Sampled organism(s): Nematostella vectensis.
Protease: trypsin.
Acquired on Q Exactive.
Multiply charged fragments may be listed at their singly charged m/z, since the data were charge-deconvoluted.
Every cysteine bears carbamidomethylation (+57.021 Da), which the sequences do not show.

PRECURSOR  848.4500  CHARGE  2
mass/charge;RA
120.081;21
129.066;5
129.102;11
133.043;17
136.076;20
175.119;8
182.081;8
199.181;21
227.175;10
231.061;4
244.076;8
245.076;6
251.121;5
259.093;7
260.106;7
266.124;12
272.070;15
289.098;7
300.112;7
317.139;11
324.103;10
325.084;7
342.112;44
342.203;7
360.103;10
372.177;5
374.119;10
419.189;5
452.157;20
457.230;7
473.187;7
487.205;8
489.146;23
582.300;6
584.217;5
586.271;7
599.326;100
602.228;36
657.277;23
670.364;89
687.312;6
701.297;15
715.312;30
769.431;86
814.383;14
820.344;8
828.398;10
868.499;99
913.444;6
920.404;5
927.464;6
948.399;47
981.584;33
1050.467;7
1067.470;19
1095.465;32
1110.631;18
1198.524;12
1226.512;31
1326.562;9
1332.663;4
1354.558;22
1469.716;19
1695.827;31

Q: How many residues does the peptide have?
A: It has 16 residues.

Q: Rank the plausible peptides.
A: {"IIDDEEIVVAPGAAQR": 0.99}

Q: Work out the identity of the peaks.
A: 129.07 int GA, 175.12 y1+, 199.18 a2+, 227.18 b2+, 231.06 int DD, 245.08 int DE, 259.09 int EE, 342.20 b3+, 360.10 int DDE, 372.18 int EEI, 374.12 int DEE, 457.23 b4+, 473.19 int IDDE, 487.21 int DEEI, 489.15 int DDEE, 582.30 y6-NH3+, 586.27 b5+, 599.33 y6+, 670.36 y7+, 715.31 b6+, 769.43 y8+, 828.40 b7+, 868.50 y9+, 927.46 b8+, 981.58 y10+, 1110.63 y11+, 1469.72 y14+

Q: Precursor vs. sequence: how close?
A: Since the calculated m/z is 848.4492, the error works out to +0.9 ppm.

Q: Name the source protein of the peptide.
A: Uncharacterized protein (NEMVEDRAFT_v1g197490, A7RI76), residues 704 to 719.